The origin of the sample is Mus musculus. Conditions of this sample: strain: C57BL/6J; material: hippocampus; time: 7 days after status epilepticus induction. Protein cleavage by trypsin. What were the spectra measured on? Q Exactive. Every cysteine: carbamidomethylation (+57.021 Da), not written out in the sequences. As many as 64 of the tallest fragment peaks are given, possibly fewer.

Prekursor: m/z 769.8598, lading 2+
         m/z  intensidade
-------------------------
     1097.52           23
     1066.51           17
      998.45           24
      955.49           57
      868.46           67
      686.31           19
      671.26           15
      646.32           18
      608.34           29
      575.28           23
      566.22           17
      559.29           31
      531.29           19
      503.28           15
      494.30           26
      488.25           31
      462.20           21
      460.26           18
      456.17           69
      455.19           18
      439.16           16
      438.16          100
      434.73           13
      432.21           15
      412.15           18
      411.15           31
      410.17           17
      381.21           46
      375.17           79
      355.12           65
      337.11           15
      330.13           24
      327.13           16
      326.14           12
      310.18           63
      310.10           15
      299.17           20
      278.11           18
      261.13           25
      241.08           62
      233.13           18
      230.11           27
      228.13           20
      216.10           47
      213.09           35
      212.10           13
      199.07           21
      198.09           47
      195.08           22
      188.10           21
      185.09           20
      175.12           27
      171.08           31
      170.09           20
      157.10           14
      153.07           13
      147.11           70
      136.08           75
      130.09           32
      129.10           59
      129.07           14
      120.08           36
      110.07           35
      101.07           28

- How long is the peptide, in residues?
  A total of 13 residues.

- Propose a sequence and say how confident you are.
  [Gln->pyro-Glu]-QENTQSPYNLAYK
ID confidence: confident, 99%

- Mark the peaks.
  101.07 is imm Q | 129.10 is y1-H2O | 130.09 is y1-NH3 | 136.08 is imm Y | 147.11 is y1 | 157.10 is SP-CO internal | 185.09 is SP internal | 188.10 is NT-CO internal | 198.09 is NT-H2O internal | 212.10 is TQ-H2O internal | 213.09 is a2 | 216.10 is NT internal | 228.13 is NL internal | 230.11 is TQ internal | 233.13 is PY-CO internal | 241.08 is b2 | 261.13 is PY internal | 278.11 is YN internal | 299.17 is NLA internal | 310.18 is y2 | 327.13 is a3 | 337.11 is b3-H2O | 355.12 is b3 | 375.17 is PYN internal | 381.21 is y3 | 434.73 is y7++ | 438.16 is b4-H2O | 456.17 is b4 | 462.20 is SPYN internal | 488.25 is PYNL internal | 494.30 is y4 | 559.29 is PYNLA internal | 566.22 is b5-H2O | 608.34 is y5 | 671.26 is b6 | 868.46 is y7 | 955.49 is y8 | 1066.51 is y9-NH3

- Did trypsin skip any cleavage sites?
  There are none.

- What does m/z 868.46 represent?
  The peak at m/z 868.46 comes from y7, that is, the last 7 residues (PYNLAYK), charge 1+.